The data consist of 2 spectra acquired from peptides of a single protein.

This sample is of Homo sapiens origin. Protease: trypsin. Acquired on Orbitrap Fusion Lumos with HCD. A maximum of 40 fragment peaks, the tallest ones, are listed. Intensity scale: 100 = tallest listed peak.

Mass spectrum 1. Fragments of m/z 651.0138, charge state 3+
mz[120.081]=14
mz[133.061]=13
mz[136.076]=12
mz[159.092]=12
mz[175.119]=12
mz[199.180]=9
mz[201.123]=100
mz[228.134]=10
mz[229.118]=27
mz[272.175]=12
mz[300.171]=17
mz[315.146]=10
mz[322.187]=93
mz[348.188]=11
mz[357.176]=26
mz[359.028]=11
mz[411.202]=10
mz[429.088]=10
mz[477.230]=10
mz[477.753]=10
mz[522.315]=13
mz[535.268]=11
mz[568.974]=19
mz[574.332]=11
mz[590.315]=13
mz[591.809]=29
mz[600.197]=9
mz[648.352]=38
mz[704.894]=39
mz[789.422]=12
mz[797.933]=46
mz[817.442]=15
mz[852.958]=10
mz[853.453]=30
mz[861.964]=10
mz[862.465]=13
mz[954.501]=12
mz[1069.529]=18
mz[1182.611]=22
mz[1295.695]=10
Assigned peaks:
- 201.123: a2
- 797.933: y13^2+
- 704.894: y12^2+
- 648.352: y11^2+
- 853.453: y14-NH3^2+
- 591.809: y10^2+
- 229.118: b2
- 357.176: b3
- 1182.611: y10
- 1069.529: y9
- 300.171: int(WL)
- 817.442: y7
- 862.465: y14^2+ 13C
- 590.315: y5
- 272.175: int(WL-CO)
- 789.422: y13-NH3^2+
- 954.501: y8
- 159.092: W immonium
- 535.268: y9^2+
- 348.188: y3
- 1295.695: y11
- 477.753: y8^2+
- 861.964: y14^2+
- 477.230: y4
- 852.958: y14-H2O^2+
- 228.134: int(NL)
- 315.146: int(QW)
Putative peptide: DLQWLILDHNLLENSK
Probability: 0.99

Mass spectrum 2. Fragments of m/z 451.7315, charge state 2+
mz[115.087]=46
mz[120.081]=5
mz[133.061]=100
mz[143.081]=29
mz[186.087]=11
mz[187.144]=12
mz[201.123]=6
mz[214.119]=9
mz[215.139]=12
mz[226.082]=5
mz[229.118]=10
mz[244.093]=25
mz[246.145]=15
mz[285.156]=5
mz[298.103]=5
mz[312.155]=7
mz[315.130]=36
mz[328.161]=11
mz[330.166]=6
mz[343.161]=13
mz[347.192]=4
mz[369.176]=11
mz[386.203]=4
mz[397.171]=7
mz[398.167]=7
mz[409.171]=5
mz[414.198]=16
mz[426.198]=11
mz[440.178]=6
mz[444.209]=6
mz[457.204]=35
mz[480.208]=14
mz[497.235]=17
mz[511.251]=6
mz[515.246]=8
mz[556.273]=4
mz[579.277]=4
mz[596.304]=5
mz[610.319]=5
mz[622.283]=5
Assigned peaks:
- 133.061: y1
- 115.087: a1
- 315.130: int(ANE)
- 457.204: b4
- 143.081: b1
- 244.093: int(NE)
- 414.198: int(ANEV)
- 246.145: y2
- 343.161: int(NEV)
- 215.139: int(TL)
- 187.144: int(TL-CO)
- 328.161: b3
- 186.087: int(AN)
- 229.118: y2-NH3
- 214.119: b2
- 440.178: b4-NH3
- 201.123: int(VT)
- 444.209: int(NEVT)
- 330.166: y3-NH3
- 226.082: int(NE-H2O)
- 347.192: y3
- 556.273: b5
Putative peptide: (+43.01)-VANEVTLN
Probability: 0.85
Other contenders: none of these (prob. 0.15)

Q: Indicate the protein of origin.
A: Lumican (LUM, P51884).

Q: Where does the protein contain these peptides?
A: DLQWLILDHNLLENSK (91-106), VANEVTLN (331-338).

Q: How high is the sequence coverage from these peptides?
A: The peptides cover 24 of the 338 residues, i.e. 7%.